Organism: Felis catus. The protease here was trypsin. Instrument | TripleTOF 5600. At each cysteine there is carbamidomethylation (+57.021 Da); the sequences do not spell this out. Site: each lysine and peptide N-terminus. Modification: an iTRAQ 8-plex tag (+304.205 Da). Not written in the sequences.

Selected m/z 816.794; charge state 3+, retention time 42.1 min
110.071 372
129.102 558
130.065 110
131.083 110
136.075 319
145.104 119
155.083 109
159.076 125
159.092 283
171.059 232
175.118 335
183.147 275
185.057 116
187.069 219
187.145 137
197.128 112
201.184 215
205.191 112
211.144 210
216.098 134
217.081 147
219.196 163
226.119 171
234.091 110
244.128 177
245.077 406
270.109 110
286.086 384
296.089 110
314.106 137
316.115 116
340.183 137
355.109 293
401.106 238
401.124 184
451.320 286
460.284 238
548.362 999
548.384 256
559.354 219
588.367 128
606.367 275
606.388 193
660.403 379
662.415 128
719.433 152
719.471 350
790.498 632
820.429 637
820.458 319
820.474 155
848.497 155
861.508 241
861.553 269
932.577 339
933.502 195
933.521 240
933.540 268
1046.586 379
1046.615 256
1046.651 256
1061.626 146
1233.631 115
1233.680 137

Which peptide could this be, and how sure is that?
TSILAAANPIESQWNPK (confidence 99%)

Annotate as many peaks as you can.
159.092 imm W
451.320 y1+
548.362 y2+
588.367 b3-H2O+
606.367 b3+
662.415 y3+
719.471 b4+
790.498 b5+
848.497 y4+
932.577 b7+
1046.615 b8+